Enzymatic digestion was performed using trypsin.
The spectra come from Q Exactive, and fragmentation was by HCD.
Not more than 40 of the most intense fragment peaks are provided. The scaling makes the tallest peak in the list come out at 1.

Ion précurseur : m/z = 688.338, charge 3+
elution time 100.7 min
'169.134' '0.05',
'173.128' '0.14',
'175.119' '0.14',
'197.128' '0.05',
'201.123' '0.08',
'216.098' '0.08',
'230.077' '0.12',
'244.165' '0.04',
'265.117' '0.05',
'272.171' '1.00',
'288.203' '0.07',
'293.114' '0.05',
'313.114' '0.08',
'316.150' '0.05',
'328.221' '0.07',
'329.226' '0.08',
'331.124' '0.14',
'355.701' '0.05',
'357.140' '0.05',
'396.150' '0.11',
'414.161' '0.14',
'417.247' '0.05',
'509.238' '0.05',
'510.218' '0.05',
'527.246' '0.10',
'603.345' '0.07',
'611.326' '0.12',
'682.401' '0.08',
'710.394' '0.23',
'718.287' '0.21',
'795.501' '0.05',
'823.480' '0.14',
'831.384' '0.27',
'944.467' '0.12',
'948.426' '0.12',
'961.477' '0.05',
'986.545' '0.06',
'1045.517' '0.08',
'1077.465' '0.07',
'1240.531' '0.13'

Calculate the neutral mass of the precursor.
Take the m/z, subtract 1.00728, multiply what remains by 3, and you get 2061.992 Da.

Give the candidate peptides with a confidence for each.
RPGTAQVIYEDDDSVEIR
Confidence: firm
Close rivals: nothing close

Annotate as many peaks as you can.
710.394 [b7], 175.119 [y1], 823.480 [b8], 1240.531 [y10], 611.326 [b6], 948.426 [y8], 682.401 [a7], 288.203 [y2], 603.345 [y5], 1077.465 [y9], 986.545 [b9], 355.701 [b7++], 316.150 [internal SVE], 417.247 [y3]

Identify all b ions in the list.
b6, b7, b8 and b9.

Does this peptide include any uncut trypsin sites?
None.

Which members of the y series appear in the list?
y1, y2, y3, y5, y8, y9 and y10.